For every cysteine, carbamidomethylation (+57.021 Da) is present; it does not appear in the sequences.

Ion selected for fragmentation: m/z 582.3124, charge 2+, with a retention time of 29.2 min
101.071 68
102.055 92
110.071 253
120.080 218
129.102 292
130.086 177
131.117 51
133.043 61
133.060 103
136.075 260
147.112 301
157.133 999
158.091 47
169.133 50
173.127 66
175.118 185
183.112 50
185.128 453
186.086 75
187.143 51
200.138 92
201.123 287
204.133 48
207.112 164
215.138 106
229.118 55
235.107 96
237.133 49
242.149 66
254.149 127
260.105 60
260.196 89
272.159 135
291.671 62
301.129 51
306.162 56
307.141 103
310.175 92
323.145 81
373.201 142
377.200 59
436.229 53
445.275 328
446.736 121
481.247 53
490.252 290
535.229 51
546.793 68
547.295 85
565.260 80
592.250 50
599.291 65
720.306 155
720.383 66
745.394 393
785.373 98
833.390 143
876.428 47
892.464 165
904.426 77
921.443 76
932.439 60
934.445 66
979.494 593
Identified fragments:
147.112 → y1 +K
260.196 → y2 +I
445.275 → y4 +GQ
291.671 → y5++ +H
745.394 → y6 +Y
373.201 → y6++
892.464 → y7 +F
446.736 → y7++
979.494 → y8 +S
490.252 → y8++
546.793 → y9++ +L
185.128 → b2 +AL
272.159 → b3 +S
904.426 → b8
129.102 → y1-H2O
130.086 → y1-NH3
481.247 → y8-H2O++
254.149 → b3-H2O
157.133 → a2
876.428 → a8
158.091 → int. GQ-CO
173.127 → int. LS-CO
183.112 → int. LS-H2O
186.086 → int. GQ
201.123 → int. LS
207.112 → int. SF-CO
235.107 → int. SF
242.149 → int. QI
301.129 → int. YH
323.145 → int. HGQ
436.229 → int. HGQI
535.229 → int. SFYH
101.071 → immonium Q
110.071 → immonium H
120.080 → immonium F
136.075 → immonium Y
547.295 → y9++ 13C
Candidate sequences:
1) ALSFYHGQIK [almost certain, 99%]
Molecular formula: C55H82N14O14
Theoretical neutral mass: 1162.6135 Da
Precursor error: -2.8 ppm
Bond coverage: 8 of 9
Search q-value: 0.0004
Precursor neutral mass: 1162.610 Da
Stretches of unproven order: G7-Q8

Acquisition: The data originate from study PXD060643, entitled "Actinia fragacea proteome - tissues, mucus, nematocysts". Sample origin: Actinia fragacea. Sample details: extract: SDT buffer protein extract, trypsin digest. Digestion protease: trypsin. Instrument = Q Exactive HF; fragmentation = HCD.